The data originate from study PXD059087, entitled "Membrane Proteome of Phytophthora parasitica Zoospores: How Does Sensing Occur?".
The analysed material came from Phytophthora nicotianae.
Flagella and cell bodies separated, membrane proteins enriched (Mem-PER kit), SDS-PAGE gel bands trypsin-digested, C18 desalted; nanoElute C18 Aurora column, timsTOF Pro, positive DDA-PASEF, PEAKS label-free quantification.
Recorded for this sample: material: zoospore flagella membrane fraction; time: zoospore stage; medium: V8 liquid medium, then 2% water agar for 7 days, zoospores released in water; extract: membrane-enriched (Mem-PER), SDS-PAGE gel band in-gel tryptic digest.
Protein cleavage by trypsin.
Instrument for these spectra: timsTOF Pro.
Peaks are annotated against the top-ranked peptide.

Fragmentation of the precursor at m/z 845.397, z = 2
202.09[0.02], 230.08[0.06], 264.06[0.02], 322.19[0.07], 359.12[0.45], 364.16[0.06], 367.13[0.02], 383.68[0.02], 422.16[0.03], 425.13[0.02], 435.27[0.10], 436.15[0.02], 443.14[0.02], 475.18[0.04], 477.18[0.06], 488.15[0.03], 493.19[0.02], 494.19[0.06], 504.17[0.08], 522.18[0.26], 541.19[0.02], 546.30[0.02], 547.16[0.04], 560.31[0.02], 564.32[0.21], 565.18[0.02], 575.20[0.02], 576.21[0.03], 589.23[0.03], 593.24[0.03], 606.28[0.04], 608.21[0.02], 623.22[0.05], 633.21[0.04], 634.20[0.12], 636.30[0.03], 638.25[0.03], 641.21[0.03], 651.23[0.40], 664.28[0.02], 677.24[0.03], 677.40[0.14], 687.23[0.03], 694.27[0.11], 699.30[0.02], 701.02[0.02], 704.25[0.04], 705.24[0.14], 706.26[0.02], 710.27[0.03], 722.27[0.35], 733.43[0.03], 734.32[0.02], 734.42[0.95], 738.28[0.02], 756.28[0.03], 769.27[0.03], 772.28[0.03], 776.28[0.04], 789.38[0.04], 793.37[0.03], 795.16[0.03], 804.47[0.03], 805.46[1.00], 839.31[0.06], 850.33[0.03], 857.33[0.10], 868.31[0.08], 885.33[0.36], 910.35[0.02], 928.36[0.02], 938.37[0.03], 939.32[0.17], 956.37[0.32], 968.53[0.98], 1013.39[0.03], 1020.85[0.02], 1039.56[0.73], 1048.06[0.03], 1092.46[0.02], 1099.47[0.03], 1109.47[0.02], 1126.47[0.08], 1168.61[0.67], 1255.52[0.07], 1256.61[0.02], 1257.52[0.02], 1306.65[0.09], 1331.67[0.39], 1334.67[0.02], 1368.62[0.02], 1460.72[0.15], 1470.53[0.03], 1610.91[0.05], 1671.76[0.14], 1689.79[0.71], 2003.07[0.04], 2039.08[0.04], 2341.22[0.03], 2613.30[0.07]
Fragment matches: {"322.19": "y2 +FR", "564.32": "y4 +Q(+0.98)L", "677.40": "y5 +L", "734.42": "y6 +G", "805.46": "y7 +A", "968.53": "y8 +Y", "1039.56": "y9 +A", "1168.61": "y10 +E", "1331.67": "y11 +Y", "1460.72": "y12 +E", "230.08": "b2 +ND", "359.12": "b3 +E", "522.18": "b4 +Y", "651.23": "b5 +E", "722.27": "b6 +A", "885.33": "b7 +Y", "956.37": "b8 +A", "1013.39": "b9 +G", "1126.47": "b10 +L", "1255.52": "b11 +Q(+0.98)", "1368.62": "b12 +L", "546.30": "y4-H2O", "504.17": "b4-H2O", "633.21": "b5-H2O", "634.20": "b5-NH3", "704.25": "b6-H2O", "705.24": "b6-NH3", "868.31": "b7-NH3", "938.37": "b8-H2O", "202.09": "a2", "494.19": "a4", "694.27": "a6", "857.33": "a7", "1689.79": "prec", "422.16": "int(EYE)", "493.19": "int(EYEA)"}
Call: NDEYEAYAGLQ(+0.98)LFR (99%)
PTMs: deamidation on Q11 | Molecular formula: C76H108N18O26 | Theoretical neutral mass: 1688.7682 Da | Cleavages seen: 11 of 13 | Residues the ladder does not order: N1-D2, F13-R14